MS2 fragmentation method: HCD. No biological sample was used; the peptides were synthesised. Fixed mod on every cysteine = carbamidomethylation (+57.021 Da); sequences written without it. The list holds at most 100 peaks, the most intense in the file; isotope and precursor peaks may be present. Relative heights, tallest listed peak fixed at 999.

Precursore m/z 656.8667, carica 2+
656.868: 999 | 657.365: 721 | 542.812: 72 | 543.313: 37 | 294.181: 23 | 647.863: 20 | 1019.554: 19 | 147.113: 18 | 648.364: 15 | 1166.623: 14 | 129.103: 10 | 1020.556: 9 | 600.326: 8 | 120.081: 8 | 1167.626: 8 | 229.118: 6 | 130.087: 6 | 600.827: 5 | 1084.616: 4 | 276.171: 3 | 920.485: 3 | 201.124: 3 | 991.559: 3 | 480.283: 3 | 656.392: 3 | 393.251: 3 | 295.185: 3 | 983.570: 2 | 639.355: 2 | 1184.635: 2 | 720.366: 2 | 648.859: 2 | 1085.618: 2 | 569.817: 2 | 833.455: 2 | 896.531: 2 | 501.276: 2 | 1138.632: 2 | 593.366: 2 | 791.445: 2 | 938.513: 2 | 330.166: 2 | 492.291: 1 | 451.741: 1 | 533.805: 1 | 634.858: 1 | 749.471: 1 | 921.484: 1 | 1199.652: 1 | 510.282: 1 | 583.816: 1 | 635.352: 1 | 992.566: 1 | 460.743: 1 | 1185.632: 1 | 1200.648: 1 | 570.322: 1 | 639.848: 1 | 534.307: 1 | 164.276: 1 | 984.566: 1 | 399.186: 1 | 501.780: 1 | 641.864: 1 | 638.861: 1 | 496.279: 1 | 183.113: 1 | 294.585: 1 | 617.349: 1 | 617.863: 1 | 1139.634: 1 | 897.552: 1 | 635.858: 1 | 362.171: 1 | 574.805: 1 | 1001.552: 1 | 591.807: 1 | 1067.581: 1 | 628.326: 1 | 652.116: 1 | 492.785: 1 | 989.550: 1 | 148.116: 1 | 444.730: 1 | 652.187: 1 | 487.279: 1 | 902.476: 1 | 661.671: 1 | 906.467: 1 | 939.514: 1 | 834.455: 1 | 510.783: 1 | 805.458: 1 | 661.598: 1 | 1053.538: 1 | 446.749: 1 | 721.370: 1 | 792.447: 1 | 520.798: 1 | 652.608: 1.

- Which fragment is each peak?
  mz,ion
147.11,y1 +K
294.18,y2 +F
393.25,y3 +V
480.28,y4 +S
593.37,y5 +I
749.47,y6 +R
896.53,y7 +F
983.57,y8 +S
492.29,y8++
1084.62,y9 +T
542.81,y9++
1199.65,y10 +D
600.33,y10++
229.12,b2 +LD
330.17,b3 +T
720.37,b6 +SFR
833.46,b7 +I
920.49,b8 +S
460.74,b8++
1019.55,b9 +V
510.28,b9++
1166.62,b10 +F
583.82,b10++
129.10,y1-H2O
130.09,y1-NH3
276.17,y2-H2O
1067.58,y9-NH3
533.81,y9-H2O++
591.81,y10-NH3++
399.19,b4-H2O
902.48,b8-H2O
451.74,b8-H2O++
1001.55,b9-H2O
501.28,b9-H2O++
574.81,b10-H2O++
201.12,a2
805.46,a7
991.56,a9
1138.63,a10
647.86,precursor-H2O++
656.87,precursor++
120.08,immonium F
148.12,y1 isotope
295.19,y2 isotope
501.78,b9-H2O++ isotope
510.78,b9++ isotope
534.31,y9-H2O++ isotope
543.31,y9++ isotope
600.83,y10++ isotope
648.36,precursor-H2O++ isotope
657.37,precursor++ isotope
721.37,b6 isotope
834.46,b7 isotope
921.48,b8 isotope
984.57,y8 isotope
992.57,a9 isotope
1020.56,b9 isotope
1085.62,y9 isotope
1139.63,a10 isotope
1167.63,b10 isotope
1200.65,y10 isotope

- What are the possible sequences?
  LDTSFRISVFK
Certainty: confident, 99%